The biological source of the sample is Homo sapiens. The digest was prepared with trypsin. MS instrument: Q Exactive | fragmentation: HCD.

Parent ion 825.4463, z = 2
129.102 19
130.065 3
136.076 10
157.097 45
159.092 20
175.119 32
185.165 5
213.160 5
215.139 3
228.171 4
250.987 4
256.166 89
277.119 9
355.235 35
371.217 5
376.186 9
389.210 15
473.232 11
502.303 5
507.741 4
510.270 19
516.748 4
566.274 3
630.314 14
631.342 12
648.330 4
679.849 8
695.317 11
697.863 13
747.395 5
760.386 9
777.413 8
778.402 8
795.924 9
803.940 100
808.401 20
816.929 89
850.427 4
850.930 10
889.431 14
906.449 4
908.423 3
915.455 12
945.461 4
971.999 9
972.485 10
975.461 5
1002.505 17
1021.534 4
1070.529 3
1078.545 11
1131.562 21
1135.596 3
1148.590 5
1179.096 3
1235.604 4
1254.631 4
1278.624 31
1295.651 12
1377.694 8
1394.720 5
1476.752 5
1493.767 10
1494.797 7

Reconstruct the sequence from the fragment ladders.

Precursor m/z 825.4463, charge 2+, neutral mass 1648.878 Da.

Stepping through the y ions from the C-terminus, beginning from water plus a proton (19.018):
y1 175.119: +156.101 = R
y ion 777.413: +602.294 = a gap, left open
y ion 906.449: +129.036 = E
y ion 1148.590: +242.141 = maybe E + L/I, or K + N; order not shown
y ion 1295.651: +147.061 = F
y ion 1394.720: +99.069 = V
MH+ - last y ion: 255.17 = maybe R + V; order not shown

The b series is read from the N-terminus and starts from a proton (1.007):
b ion 157.097: +156.090 = maybe R, or G + V; order not shown
b ion 256.166: +99.069 = V
b ion 355.235: +99.069 = V
b ion 502.303: +147.068 = F
b ion 631.342: +129.039 = E

Between the cleavages of b 631.342 and y 906.449, by the precursor mass: 113.10 = L/I

Result: (156.090 Da)VVFELE(602.294 Da)R, incomplete where a mass is shown. Any L could be I.

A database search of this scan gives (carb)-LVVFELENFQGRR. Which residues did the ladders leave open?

- (carb)-L: calculated 156.090, observed 156.090
- NFQGR: calculated 602.292, observed 602.294
Peptide mass: 1648.869 Da (calculated).

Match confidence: 90%
Fragment annotation:
256.166	b2
816.929	parent-NH3(2+)
157.097	b1
355.235	b3
175.119	y1
1278.624	y10-NH3
1131.562	y9-NH3
129.102	a1
510.270	y8(2+)
1002.505	y8-NH3
389.210	y6(2+)
889.431	y7-NH3
697.863	y11(2+)
631.342	b5
1295.651	y10
760.386	y6-NH3
376.186	int(VFE)
277.119	int(FE)
777.413	y6
1377.694	y11-NH3
1476.752	y12-NH3
1394.720	y11
502.303	b4
747.395	y12(2+)
371.217	y3-NH3
1148.590	y9
648.330	y10(2+)
228.171	a2
906.449	y7